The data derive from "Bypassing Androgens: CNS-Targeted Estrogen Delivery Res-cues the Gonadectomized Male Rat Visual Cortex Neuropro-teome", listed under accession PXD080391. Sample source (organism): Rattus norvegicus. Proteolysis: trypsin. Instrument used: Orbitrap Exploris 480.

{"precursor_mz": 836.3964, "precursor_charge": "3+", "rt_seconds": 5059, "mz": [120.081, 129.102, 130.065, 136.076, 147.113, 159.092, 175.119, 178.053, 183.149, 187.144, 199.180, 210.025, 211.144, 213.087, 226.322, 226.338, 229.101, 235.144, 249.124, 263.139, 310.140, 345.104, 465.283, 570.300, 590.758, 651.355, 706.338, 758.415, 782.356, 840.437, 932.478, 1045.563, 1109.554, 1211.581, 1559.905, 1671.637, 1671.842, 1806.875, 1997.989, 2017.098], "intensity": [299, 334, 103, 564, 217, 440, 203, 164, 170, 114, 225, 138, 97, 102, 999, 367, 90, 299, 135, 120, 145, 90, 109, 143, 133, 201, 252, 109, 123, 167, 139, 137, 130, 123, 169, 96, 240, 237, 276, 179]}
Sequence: VYEPPDPPGYFDGHVWPMYLK
Estimated probability: 60%
Assignments:
immonium F	120.081
y1-H2O	129.102
immonium Y	136.076
y1	147.113
immonium W	159.092
a2	235.144
b2	263.139
int PPD	310.140
y5	651.355
y15	1806.875